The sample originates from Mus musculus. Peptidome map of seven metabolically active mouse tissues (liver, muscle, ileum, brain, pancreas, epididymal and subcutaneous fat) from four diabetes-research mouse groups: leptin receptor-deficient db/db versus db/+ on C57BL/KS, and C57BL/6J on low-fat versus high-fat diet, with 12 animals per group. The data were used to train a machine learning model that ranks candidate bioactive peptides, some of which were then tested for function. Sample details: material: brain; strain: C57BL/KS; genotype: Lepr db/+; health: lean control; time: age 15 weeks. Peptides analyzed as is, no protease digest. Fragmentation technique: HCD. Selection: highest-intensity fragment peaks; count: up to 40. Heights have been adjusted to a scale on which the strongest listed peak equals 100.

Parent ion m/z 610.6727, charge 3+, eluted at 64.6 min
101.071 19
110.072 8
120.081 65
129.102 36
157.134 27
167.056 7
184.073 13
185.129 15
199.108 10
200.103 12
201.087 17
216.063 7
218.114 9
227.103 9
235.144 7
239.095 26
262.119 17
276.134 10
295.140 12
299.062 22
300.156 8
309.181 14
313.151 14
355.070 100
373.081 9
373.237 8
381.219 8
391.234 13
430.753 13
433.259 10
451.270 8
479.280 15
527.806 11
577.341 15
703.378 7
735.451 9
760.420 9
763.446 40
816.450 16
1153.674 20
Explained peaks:
mz,ion
218.114,y2 +QA
763.446,b7
430.753,b8++ +P
479.280,b9++ +P
527.806,b10++ +P
1153.674,b11 +V
577.341,b11++
200.103,y2-H2O
201.087,y2-NH3
735.451,a7
295.140,int(PSQ-H2O)
313.151,int(PSQ)
391.234,int(PPPV)
101.071,Imm-Q
120.081,Imm-F
Possible sequences:
1. VPERAPLPPPVPSQFQA | fairly confident, 90%
Mods: none
Precursor error: +6.9 ppm
Explained intensity: 41%
Taxon: Mus musculus
Observed mass: 1828.996 Da